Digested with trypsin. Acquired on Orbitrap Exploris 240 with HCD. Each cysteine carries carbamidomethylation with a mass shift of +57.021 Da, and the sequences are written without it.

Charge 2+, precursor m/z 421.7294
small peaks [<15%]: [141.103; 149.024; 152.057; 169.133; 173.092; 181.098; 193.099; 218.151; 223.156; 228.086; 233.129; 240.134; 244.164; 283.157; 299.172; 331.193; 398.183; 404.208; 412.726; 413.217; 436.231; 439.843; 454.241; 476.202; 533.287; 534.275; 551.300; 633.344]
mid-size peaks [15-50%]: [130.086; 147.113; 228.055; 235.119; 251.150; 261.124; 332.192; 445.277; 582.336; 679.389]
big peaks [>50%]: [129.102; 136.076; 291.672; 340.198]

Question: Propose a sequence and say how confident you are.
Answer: YPHLGQK
Estimated confidence: 0.98

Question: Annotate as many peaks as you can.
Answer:
129.102: y1-H2O
130.086: y1-NH3
136.076: imm Y
147.113: y1
223.156: internal-HL-CO
233.129: a2
235.119: internal-PH
251.150: internal-HL
261.124: b2
283.157: y5-NH3++
291.672: y5++
299.172: internal-LGQ
332.192: y3
340.198: y6++
398.183: b3
412.726: p-H2O++
413.217: p-NH3++
436.231: internal-HLGQ
445.277: y4
533.287: internal-PHLGQ
582.336: y5
679.389: y6